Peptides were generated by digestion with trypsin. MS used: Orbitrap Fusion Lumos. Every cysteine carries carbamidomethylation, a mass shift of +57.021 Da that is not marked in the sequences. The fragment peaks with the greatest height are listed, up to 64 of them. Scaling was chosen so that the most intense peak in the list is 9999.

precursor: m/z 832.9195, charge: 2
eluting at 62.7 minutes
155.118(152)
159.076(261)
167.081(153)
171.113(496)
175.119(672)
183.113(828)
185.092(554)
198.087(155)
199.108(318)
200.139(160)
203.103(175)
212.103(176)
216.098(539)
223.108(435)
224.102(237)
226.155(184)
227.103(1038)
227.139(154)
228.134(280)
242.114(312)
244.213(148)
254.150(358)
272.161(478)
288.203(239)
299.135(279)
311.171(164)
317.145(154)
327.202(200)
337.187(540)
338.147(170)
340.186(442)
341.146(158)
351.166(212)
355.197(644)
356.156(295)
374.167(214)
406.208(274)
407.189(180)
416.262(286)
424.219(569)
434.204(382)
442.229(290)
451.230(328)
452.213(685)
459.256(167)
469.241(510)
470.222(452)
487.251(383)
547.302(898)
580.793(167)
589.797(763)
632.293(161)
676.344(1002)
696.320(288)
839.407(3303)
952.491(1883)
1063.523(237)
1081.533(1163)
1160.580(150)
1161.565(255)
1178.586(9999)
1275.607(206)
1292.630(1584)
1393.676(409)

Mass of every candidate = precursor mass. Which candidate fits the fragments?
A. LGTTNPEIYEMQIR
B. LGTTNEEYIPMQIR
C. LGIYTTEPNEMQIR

Answer: A

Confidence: very high, 99%
Marked peaks:
* 159.08 = internal-GT
* 171.11 = b2+
* 175.12 = y1+
* 185.09 = internal-TT-H2O
* 198.09 = internal-TN-H2O
* 199.11 = internal-PE-CO
* 203.10 = internal-TT
* 212.10 = internal-NP
* 216.10 = internal-TN
* 227.10 = internal-PE
* 254.15 = b3-H2O+
* 272.16 = b3+
* 288.20 = y2+
* 299.14 = internal-TTN-H2O
* 317.15 = internal-TTN
* 340.19 = internal-PEI
* 341.15 = internal-NPE
* 355.20 = b4-H2O+
* 374.17 = internal-GTTN
* 416.26 = y3+
* 459.26 = a5+
* 469.24 = b5-H2O+
* 470.22 = b5-NH3+
* 487.25 = b5+
* 547.30 = y4+
* 580.79 = y9-H2O++
* 589.80 = y9++
* 632.29 = internal-PEIYE
* 676.34 = y5+
* 696.32 = b7-NH3+
* 839.41 = y6+
* 952.49 = y7+
* 1063.52 = y8-H2O+
* 1081.53 = y8+
* 1160.58 = y9-H2O+
* 1161.57 = y9-NH3+
* 1178.59 = y9+
* 1275.61 = y10-NH3+
* 1292.63 = y10+
* 1393.68 = y11+